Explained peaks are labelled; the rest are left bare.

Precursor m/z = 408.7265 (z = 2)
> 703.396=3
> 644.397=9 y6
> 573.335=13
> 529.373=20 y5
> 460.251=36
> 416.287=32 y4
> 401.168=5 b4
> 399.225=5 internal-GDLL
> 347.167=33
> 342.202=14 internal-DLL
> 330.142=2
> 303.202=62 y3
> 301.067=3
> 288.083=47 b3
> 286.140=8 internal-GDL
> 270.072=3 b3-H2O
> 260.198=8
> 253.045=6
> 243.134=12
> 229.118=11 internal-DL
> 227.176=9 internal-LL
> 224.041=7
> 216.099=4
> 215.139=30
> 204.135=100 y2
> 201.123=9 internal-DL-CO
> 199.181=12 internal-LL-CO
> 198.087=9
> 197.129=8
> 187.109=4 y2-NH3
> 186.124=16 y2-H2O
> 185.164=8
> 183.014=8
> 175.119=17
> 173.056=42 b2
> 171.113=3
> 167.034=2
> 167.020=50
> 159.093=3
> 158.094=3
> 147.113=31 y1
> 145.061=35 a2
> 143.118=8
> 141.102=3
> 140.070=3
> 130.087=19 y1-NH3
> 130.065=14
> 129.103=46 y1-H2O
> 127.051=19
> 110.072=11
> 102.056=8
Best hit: DGDLLVGK
Confidence: 99%
Mods: none; Molecular formula: C35H61N9O13; Monoisotopic mass: 815.4389 Da; Precursor error: -0.5 ppm; Intensity explained: 62%; Backbone bonds with an ion: 6 of 7; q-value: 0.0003; Source protein: DNA-directed RNA polymerase subunit beta (rpoB, P37870); Protein positions: 838-845; Species: Bacillus subtilis; Residues the ladder does not order: D1-G2

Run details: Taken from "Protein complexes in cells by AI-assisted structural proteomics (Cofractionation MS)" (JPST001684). The specimen is from Bacillus subtilis subsp. subtilis str. 168. Conditions of this sample: strain: 168. Enzymatic digestion was performed using trypsin. The spectra were recorded on Q Exactive.